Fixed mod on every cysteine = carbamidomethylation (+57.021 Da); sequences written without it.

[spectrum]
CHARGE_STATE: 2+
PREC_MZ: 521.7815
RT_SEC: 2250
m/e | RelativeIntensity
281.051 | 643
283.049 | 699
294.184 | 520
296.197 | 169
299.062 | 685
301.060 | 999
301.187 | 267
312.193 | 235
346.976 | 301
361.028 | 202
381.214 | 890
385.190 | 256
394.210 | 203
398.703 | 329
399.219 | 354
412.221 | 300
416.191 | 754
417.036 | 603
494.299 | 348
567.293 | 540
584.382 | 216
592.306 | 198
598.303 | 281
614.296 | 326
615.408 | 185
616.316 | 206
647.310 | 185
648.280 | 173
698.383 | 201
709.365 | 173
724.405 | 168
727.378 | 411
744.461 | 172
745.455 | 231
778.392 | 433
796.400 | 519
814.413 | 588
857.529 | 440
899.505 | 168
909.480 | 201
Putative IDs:
- TQWPTLSLP | 0.95
Error: -1.0 ppm
Bond coverage: 4 of 8
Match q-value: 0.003
Neutral mass: 1041.548 Da
Peptide ends: one end was not made by the enzyme
Labelled peaks:
b(3) 416.191
b(5) 614.296
b(6) 727.378
b(7) 814.413
b(6)-H2O 709.365
b(7)-H2O 796.400
b(8)-H2O 909.480
internal-PTL-H2O 294.184
internal-PTL 312.193
internal-WPT 385.190

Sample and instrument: Sample organism: Myxococcus xanthus DK 1622. Recorded for this sample: strain: DK1622 background; material: cells. For digestion, trypsin was used. Mass spectrometer Orbitrap Exploris 480, fragmentation HCD.